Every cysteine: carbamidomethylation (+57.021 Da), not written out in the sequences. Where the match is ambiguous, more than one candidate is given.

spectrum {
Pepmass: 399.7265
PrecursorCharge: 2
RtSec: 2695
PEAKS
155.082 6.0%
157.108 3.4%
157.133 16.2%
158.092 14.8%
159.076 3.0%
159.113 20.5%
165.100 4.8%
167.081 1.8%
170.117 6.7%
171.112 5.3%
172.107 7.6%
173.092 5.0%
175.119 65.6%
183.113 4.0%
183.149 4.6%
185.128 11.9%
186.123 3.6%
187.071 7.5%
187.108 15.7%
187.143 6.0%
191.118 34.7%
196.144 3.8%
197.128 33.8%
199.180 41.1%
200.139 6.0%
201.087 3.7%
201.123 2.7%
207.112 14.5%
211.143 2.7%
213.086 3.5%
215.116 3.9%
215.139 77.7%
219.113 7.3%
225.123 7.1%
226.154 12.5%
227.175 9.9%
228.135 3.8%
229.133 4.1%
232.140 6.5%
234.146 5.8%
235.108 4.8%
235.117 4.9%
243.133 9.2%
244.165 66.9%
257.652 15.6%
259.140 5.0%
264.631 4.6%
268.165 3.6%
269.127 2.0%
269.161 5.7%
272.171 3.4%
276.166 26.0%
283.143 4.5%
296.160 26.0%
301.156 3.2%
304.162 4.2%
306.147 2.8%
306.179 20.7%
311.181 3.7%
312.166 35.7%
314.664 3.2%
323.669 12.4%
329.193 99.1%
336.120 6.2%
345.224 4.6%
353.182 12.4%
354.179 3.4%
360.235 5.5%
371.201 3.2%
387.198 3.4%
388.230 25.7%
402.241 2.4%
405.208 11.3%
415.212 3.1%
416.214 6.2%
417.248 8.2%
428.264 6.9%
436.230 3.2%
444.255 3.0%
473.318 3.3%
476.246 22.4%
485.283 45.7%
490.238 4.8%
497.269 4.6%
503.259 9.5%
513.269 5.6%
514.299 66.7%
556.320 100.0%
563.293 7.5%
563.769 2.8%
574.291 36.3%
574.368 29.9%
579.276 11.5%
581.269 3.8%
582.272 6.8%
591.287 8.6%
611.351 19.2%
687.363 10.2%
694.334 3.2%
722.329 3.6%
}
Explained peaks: 157.11 y1-H2O | 158.09 y1-NH3 | 175.12 y1 | 215.12 y2-NH3 | 215.14 a2 | 225.12 b2-H2O | 228.14 int. AGV | 232.14 y2 | 243.13 b2 | 296.16 b3-H2O | 311.18 y3-H2O | 312.17 y3-NH3 | 329.19 y3 | 353.18 b4-H2O | 428.26 y4 | 485.28 y5 | 556.32 y6
Match: EIAGVPGR
How sure: secure
PTMs: none; Elemental formula: C34H59N11O11; Calculated mass: 797.4396 Da; Matched intensity: 38%; Bonds covered: 6 of 7; Protein: HutD family protein (SPO2147, Q5LRI1); Protein positions: 23-30; Organism: Ruegeria pomeroyi
Further peaks fit a co-eluting peptide: AFRDTMAETR [z=3] - 219.11 b2 | 276.17 y2 | 405.21 y3 | 476.25 y4 | 490.24 b4 | 591.29 b5 | 722.33 b6

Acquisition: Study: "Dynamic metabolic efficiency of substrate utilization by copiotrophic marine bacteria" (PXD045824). Species listed for the study: Alteromonas macleodii and Ruegeria pomeroyi DSS-3. Sample details: strain: DSS-3; material: cells; medium: acetate. The proteins had been digested by trypsin. For these measurements the instrument was Orbitrap Fusion.